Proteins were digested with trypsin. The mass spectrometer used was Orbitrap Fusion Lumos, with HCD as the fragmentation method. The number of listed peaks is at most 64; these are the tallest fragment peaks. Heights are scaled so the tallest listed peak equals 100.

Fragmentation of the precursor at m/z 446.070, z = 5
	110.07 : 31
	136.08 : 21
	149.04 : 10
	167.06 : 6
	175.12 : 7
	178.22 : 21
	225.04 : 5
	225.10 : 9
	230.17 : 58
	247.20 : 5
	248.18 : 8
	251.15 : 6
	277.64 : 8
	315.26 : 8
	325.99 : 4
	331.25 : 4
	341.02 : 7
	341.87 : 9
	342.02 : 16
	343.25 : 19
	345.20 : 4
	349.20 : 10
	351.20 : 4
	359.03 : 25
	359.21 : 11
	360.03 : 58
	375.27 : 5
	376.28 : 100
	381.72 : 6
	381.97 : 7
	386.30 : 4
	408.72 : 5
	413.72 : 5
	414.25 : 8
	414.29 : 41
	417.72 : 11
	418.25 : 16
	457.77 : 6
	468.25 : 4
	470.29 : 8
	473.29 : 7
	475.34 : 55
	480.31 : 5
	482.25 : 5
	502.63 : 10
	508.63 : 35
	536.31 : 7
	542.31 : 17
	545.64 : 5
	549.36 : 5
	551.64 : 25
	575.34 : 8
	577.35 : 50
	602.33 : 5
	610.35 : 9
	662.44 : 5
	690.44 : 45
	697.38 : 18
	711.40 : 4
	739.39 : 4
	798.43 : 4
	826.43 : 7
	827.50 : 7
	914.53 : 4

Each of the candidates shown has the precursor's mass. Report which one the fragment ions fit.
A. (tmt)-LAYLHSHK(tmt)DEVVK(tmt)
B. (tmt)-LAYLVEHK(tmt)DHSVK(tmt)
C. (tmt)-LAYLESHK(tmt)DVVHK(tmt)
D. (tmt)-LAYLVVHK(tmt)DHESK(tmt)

A

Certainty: 99%
Explained peaks: 376.28 [y1], 475.34 [y2], 343.25 [b1], 414.29 [b2], 577.35 [b3], 690.44 [b4], 827.50 [b5], 414.25 [b5²⁺], 914.53 [b6], 457.77 [b6²⁺], 351.20 [b7³⁺], 470.29 [b8³⁺], 508.63 [b9³⁺], 551.64 [b10³⁺], 315.26 [a1], 386.30 [a2], 549.36 [a3], 662.44 [a4], 225.10 [HS internal], 251.15 [LH internal], 473.29 [K(tmt)D internal], 602.33 [K(tmt)DE internal], 610.35 [HK(tmt)D internal], 697.38 [SHK(tmt)D internal], 739.39 [HK(tmt)DE internal], 110.07 [H immonium], 136.08 [Y immonium], 230.17 [tag ion]